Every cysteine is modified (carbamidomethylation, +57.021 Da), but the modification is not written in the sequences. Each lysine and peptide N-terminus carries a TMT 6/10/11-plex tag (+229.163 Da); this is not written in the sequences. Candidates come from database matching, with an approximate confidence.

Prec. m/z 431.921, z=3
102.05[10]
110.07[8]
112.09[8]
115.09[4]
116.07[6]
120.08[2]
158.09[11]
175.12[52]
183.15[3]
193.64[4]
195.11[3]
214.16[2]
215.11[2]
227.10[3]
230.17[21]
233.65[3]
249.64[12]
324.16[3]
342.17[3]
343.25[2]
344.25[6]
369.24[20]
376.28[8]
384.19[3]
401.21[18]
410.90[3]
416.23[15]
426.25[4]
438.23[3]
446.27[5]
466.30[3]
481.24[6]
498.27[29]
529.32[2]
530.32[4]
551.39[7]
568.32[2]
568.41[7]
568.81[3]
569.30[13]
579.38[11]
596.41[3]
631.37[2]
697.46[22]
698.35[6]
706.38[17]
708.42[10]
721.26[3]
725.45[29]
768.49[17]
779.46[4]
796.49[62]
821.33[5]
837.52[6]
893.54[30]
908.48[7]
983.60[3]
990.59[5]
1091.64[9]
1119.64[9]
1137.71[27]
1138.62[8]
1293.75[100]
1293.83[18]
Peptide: RPLEAPPER (99%)
Chemical formula: C54[13C]4H97N16[15N]O16 | Calculated monoisotopic mass: 1292.7404 Da | Share of listed intensity explained: 73% | From protein: Tumor necrosis factor alpha-induced protein 2 (TNFAIP2, Q03169) | Position in protein: 142-150 | Taxon: Homo sapiens | Precursor neutral mass: 1292.741 Da
What each peak is: 175.12 -> y1 | 401.21 -> y3 | 498.27 -> y4 | 249.64 -> y4(2+) | 569.30 -> y5 | 698.35 -> y6 | 908.48 -> y8 | 193.64 -> b1(2+) | 596.41 -> b3 | 725.45 -> b4 | 796.49 -> b5 | 893.54 -> b6 | 990.59 -> b7 | 1119.64 -> b8 | 158.09 -> y1-17 | 384.19 -> y3-17 | 481.24 -> y4-17 | 466.30 -> b2-17 | 233.65 -> b2-17(2+) | 579.38 -> b3-17 | 708.42 -> b4-17 | 779.46 -> b5-17 | 568.41 -> a3 | 697.46 -> a4 | 768.49 -> a5 | 1091.64 -> a8 | 426.25 -> precursor-17(3+) | 1293.75 -> precursor | 195.11 -> int. PP | 227.10 -> int. PE | 324.16 -> int. PPE | 102.05 -> imm. E | 112.09 -> imm. R-17 | 230.17 -> intact tag

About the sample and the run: The sample under study is from Homo sapiens. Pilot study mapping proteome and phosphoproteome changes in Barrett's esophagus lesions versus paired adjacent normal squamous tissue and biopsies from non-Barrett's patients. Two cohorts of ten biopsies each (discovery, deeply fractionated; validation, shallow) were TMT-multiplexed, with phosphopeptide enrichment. Sample conditions: material: esophageal biopsy; multiplexed: Barrett's esophagus, paired adjacent normal and non-Barrett's control biopsies. Protein digestion was performed with trypsin. The instrument was Q Exactive HF-X. These are deconvoluted peaks, so an ion of higher charge, the precursor included, can appear at its 1+ m/z.